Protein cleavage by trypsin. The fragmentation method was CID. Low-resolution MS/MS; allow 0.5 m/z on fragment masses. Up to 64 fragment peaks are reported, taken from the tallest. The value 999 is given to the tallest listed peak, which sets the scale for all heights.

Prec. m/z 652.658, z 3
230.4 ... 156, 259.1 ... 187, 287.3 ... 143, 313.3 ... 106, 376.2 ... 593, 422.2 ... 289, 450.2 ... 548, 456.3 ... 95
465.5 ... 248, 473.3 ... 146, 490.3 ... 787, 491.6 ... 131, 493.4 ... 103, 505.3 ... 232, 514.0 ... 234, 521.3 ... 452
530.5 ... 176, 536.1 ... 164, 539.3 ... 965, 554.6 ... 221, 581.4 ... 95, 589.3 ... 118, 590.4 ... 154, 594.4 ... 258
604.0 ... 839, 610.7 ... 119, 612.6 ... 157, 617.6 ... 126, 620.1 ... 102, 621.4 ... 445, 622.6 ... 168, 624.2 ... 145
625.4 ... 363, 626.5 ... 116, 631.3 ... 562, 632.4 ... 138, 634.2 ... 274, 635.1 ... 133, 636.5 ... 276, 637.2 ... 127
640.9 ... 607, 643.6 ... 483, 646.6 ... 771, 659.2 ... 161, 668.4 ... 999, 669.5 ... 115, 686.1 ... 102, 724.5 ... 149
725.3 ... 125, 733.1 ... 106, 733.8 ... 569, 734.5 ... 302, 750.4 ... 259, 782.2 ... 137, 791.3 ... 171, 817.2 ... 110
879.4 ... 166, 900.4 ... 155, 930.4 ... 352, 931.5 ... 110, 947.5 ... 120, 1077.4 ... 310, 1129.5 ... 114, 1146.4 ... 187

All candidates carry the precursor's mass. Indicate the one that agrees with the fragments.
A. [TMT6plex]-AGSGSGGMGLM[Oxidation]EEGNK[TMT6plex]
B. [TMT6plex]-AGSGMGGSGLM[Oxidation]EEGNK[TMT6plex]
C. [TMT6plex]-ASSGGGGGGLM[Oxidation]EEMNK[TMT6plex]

C; [TMT6plex]-ASSGGGGGGLM[Oxidation]EEMNK[TMT6plex].

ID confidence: 0.99
Peak identities: 376.2 y1, 473.3 y2-NH3, 490.3 y2, 514.0 y6(2+), 539.3 b11(2+), 589.3 b5, 604.0 b12(2+), 621.4 y3, 622.6 y3 isotope, 668.4 b13(2+), 733.8 b14(2+), 750.4 y4, 791.3 b15(2+), 817.2 b9, 879.4 y5, 930.4 b10, 931.5 b10 isotope, 1077.4 b11